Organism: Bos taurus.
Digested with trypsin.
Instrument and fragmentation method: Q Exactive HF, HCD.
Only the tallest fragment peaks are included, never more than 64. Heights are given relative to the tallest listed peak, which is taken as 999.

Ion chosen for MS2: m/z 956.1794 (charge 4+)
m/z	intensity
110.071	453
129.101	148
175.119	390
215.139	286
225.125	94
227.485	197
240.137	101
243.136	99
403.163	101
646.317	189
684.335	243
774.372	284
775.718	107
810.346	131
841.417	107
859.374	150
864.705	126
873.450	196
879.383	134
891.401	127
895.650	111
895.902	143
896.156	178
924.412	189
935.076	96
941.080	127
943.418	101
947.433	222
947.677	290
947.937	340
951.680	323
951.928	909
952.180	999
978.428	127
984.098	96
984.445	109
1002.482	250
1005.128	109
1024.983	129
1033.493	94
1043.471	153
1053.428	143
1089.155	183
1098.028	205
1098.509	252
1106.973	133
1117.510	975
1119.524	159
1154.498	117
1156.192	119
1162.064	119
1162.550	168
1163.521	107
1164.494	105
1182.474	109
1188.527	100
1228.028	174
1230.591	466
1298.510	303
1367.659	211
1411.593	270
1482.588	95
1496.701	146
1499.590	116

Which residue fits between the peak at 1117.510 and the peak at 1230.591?
That is a gap of 113.081, so it matches leucine or isoleucine (L/I) (residue mass 113.084).

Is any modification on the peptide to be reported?
No modification to report.

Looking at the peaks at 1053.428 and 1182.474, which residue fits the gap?
They sit 129.046 apart, and that matches glutamate (E) (residue mass 129.043).

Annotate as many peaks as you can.
y1+ +R = 175.119; y5+ = 646.317; y6+ +Q = 774.372; y7+ +V = 873.450; y8+ +E = 1002.482; y9+ +D = 1117.510; y10+ +I = 1230.591; y11+ +H = 1367.659; y11++ = 684.335; y12+ +E = 1496.701; y17++ = 1033.493; y18++ +E = 1098.028; y19++ +K = 1162.064; y31++++ = 895.650; b2+ +EL = 243.136; b7+ = 810.346; b10+ +GAD = 1053.428; b11+ +E = 1182.474; b14+ +TSE = 1499.590; b20++ = 1106.973; b21++ +I = 1163.521; b22++ +E = 1228.028; b23+++ +H = 864.705; y17-NH3++ = 1024.983; b2-H2O+ = 225.125; b14-NH3+ = 1482.588; b21-H2O++ = 1154.498; a2+ = 215.139; prec-H2O++++ = 951.680; prec-NH3++++ = 951.928; H immonium = 110.071; y31++++ iso1 = 895.902; y31++++ iso2 = 896.156; prec-NH3++++ iso1 = 952.180

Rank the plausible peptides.
ELNSNHDGADETSEKEQQEAIEHIDEVQNEIDR, 99%